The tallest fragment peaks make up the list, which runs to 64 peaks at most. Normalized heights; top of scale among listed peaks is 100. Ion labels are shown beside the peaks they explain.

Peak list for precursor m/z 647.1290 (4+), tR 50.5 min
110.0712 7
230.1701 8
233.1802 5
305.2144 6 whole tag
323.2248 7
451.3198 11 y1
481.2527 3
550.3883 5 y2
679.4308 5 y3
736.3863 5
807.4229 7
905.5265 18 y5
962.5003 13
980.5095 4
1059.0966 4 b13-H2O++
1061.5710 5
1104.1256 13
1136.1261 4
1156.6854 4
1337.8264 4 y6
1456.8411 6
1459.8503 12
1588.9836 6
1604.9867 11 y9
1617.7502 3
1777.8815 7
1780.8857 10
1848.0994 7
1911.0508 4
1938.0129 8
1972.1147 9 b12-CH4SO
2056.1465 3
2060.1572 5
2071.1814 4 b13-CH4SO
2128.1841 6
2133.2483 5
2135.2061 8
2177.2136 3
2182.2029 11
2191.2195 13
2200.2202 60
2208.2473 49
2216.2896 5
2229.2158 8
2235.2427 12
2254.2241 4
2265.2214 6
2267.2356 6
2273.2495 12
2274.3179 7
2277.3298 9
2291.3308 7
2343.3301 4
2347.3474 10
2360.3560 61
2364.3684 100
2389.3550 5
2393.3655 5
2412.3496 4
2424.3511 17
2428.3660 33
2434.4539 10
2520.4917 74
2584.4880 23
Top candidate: (+304.21)-M(+15.99)ERPFPGIK(+304.21)PEEVK(+304.21)
Posterior probability: 0.90
Chemical formula: C99[13C]21H196N22[15N]6O31S | Calculated monoisotopic mass: 2584.4869 Da | Mass error: +0.0 ppm | Bonds covered: 6 of 13 | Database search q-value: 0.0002 | Source protein: Inositol-3-phosphate synthase 1 (Isyna1, Q6AYK3) | Protein's organism: Rattus norvegicus | Residues the ladder does not order: M1-F5, P6-I8, P10-E11

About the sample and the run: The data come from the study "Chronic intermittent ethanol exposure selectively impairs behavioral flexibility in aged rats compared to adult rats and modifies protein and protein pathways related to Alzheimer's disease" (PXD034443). Sample from Rattus norvegicus. The proteins had been digested by trypsin. These spectra were measured on Q Exactive HF.